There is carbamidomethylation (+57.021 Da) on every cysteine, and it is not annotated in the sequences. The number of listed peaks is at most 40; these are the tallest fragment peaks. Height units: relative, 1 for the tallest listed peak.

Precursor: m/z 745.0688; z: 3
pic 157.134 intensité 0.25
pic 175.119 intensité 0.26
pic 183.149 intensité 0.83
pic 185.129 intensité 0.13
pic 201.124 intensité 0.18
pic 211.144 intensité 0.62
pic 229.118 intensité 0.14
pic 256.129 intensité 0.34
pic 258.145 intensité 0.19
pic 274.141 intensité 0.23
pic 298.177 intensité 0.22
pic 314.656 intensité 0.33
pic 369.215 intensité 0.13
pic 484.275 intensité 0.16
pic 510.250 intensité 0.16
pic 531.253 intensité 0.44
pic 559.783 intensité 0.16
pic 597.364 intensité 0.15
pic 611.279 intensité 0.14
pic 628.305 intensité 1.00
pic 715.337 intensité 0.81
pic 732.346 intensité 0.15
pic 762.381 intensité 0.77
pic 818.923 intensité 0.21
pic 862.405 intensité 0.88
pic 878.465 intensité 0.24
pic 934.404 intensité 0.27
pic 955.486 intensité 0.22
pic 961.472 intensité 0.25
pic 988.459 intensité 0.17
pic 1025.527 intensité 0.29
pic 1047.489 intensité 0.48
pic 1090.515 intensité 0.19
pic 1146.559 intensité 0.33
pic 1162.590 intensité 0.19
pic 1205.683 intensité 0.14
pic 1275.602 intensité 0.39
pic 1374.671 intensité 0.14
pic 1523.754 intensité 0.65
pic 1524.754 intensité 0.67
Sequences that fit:
1. LPLSSVIPYTHFDVQFLEK (90%)
Mods: none | Chemical formula: C107H161N23O29 | Theoretical neutral mass: 2232.1831 Da | Precursor mass error: +0.7 ppm | Matched intensity: 44% | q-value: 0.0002 | Stretches of unproven order: L1-P2, S4-V6, P8-T10, D13-K19
Explained peaks:
183.149  a_2
211.144  b_2
256.129  int. SSV-H2O
258.145  y_2-H2O
274.141  int. SSV
298.177  int. PLS
484.275  int. PLSSV
597.364  b_6
762.381  y_12++
818.923  y_13++
878.465  y_7
955.486  y_16++
1025.527  y_8
1162.590  y_9
1523.754  y_12
1524.754  y_12 isotope

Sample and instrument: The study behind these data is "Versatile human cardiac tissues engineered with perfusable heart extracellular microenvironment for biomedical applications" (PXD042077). Derived from Sus scrofa domesticus. The sample: material: decellularized heart extracellular matrix hydrogel. Digested with trypsin. Which instrument and fragmentation? Q Exactive HF and HCD.